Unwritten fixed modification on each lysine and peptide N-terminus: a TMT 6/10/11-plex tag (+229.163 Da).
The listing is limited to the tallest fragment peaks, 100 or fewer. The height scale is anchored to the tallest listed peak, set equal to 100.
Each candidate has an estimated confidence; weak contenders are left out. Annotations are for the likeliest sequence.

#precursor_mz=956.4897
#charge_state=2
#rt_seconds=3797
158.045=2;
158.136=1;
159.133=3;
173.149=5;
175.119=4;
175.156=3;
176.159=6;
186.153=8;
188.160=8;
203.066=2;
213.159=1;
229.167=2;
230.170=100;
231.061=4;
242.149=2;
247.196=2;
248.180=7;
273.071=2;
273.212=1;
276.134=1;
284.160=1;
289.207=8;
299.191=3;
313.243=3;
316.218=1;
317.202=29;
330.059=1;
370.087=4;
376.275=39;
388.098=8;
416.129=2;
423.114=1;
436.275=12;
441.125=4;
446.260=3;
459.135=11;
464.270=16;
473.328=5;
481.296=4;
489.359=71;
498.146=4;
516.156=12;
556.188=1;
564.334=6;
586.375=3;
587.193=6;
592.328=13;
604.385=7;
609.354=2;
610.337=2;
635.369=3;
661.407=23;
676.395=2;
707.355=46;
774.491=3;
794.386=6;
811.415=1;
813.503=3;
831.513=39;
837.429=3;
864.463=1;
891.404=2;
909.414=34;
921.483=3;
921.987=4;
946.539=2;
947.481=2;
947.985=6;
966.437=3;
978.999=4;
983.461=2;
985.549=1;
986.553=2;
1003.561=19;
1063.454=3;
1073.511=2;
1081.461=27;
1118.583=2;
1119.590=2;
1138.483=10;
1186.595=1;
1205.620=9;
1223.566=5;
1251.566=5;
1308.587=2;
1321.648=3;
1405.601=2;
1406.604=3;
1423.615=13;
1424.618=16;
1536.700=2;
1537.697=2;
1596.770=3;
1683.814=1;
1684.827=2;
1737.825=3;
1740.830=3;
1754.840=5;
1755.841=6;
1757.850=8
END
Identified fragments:
- 376.275: y1 +K
- 489.359: y2 +L
- 604.385: y3 +D
- 661.407: y4 +G
- 774.491: y5 +I
- 831.513: y6 +G
- 946.539: y7 +D
- 1003.561: y8 +G
- 1118.583: y9 +D
- 1205.620: y10 +S
- 317.202: b1 +S
- 464.270: b2 +F
- 592.328: b3 +Q
- 707.355: b4 +D
- 794.386: b5 +S
- 909.414: b6 +D
- 966.437: b7 +G
- 1081.461: b8 +D
- 1138.483: b9 +G
- 1251.566: b10 +I
- 1308.587: b11 +G
- 1423.615: b12 +D
- 1536.700: b13 +L
- 586.375: y3-H2O
- 813.503: y6-H2O
- 985.549: y8-H2O
- 446.260: b2-H2O
- 891.404: b6-H2O
- 1063.454: b8-H2O
- 1405.601: b12-H2O
- 289.207: a1
- 436.275: a2
- 564.334: a3
- 1223.566: a10
- 947.481: parent-H2O++
- 203.066: int. DS
- 276.134: int. FQ
- 230.170: cleaved tag
- 1119.590: y9 iso1
- 1406.604: b12-H2O iso1
- 1424.618: b12 iso1
- 1537.697: b13 iso1
ID: SFQDSDGDGIGDLK, very strong, 99%
Formula: C76[13C]8H132N18[15N]2O30
Calculated monoisotopic mass: 1910.9627 Da
Intensity explained: 75%
Bonds covered: 13 of 13
Protein match: Maltase A2 (Mal-A2, P07191)
Location: 40-53
Precursor neutral mass: 1910.965 Da
Residues whose order the peaks leave open: none

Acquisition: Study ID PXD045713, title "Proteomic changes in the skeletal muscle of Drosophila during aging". Species of origin: Drosophila melanogaster. Recorded for this sample: run type: fraction series; strain: w1118; material: thorax (skeletal muscle), male; mixed conditions: age 1 week and 8 weeks; fraction: 8. Digestion enzyme: trypsin. Instrument: Orbitrap Fusion, HCD.